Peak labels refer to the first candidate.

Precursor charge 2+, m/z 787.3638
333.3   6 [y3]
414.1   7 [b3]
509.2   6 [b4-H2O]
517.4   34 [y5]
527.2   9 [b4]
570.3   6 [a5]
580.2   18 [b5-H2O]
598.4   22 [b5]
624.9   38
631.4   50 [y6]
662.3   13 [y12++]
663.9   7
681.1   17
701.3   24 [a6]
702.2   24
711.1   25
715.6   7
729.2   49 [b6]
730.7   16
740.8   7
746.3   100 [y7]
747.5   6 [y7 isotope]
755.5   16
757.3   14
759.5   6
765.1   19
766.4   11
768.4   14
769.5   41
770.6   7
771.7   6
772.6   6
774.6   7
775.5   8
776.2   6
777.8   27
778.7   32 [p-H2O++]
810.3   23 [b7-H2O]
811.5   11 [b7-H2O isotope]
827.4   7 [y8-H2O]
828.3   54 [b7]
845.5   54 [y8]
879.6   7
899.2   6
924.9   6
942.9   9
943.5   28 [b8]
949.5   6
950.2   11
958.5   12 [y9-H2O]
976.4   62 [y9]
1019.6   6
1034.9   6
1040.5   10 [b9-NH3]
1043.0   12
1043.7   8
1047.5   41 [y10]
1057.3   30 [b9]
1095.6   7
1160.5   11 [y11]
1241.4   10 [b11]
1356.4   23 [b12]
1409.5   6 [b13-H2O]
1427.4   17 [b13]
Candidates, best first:
- SYYLAMVDNPSDAK, confident
Modified residues: none | Molecular formula: C69H104N16O24S | Calculated monoisotopic mass: 1572.7130 Da | Error: +0.0 ppm | Observed mass: 1572.713 Da | Stretches of unproven order: S1-Y2, P10-S11

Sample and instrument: Species in the dataset: Bathymodiolus thermophilus and Bathymodiolus azoricus. Recorded for this sample: material: gill tissue. Digest: trypsin. The fragment scans are low resolution (about ±0.5 m/z).